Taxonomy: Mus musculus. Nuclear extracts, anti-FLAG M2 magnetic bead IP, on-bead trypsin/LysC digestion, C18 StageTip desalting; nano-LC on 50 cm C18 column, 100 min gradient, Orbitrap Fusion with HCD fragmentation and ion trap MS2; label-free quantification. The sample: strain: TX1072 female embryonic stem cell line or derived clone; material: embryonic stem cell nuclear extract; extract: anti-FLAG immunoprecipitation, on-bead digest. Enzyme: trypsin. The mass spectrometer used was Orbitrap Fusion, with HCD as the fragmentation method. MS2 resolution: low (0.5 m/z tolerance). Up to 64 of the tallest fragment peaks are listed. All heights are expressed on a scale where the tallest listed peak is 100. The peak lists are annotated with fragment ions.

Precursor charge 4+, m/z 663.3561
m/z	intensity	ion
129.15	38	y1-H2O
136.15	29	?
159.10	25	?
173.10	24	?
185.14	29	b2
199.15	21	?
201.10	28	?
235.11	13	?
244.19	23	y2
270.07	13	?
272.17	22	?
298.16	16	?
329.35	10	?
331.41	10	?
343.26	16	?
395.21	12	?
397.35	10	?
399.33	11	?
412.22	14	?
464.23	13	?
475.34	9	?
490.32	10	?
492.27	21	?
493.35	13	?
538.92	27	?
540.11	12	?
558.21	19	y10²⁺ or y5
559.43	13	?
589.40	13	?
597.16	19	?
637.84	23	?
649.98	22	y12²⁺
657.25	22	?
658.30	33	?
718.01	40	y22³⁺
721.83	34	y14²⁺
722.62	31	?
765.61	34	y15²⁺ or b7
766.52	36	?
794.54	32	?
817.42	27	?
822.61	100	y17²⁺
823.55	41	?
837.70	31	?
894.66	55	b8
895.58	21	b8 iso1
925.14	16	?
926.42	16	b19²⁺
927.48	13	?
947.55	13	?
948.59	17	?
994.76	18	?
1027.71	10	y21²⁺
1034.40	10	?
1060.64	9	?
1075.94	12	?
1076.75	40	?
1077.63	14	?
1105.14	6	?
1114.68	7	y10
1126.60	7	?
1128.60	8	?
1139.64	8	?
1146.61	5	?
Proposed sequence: IAW(diox)PPPAELGGSGSALEEGIKVSKPK
Posterior probability: 0.80
Observed mass: 2649.395 Da